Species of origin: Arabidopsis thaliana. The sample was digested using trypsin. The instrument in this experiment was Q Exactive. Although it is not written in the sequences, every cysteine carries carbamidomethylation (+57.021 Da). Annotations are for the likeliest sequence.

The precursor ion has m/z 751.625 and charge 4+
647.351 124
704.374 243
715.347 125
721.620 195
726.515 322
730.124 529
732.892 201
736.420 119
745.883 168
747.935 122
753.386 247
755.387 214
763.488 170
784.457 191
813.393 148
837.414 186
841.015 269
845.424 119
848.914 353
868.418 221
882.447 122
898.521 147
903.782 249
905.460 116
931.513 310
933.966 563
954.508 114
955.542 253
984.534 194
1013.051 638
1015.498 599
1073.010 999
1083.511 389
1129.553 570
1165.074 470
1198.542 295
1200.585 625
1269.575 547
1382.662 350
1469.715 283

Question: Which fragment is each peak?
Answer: 753.386 (y6+); 868.418 (y7+ +D); 1083.511 (y9+ +SQ); 1198.542 (y10+ +D); 1269.575 (y11+ +A); 1382.662 (y12+ +I); 813.393 (y14++ +DK); 848.914 (y15++ +A); 905.460 (y16++ +I); 933.966 (y17++ +G); 1015.498 (y18++ +Y); 1073.010 (y19++ +D); 1129.553 (y20++ +I); 1165.074 (y21++ +A); 1200.585 (y22++ +A)

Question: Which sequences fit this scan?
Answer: YLQAQAAIDYGIADKIADSQDSSFEKR
Conf.: very high, 99%

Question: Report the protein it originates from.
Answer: ATP-dependent Clp protease proteolytic subunit-related protein 1, chloroplastic (CLPR1, Q9XJ35), residues 336 to 362; number of other genes with the same peptide: 1.

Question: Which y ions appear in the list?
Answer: y6, y7, y9, y10, y11, y12, y14, y15, y16, y17, y18, y19, y20, y21 and y22.

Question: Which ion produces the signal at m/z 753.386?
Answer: That's y6+ at m/z 753.386, in other words the last 6 residues (SSFEKR), charge 1+.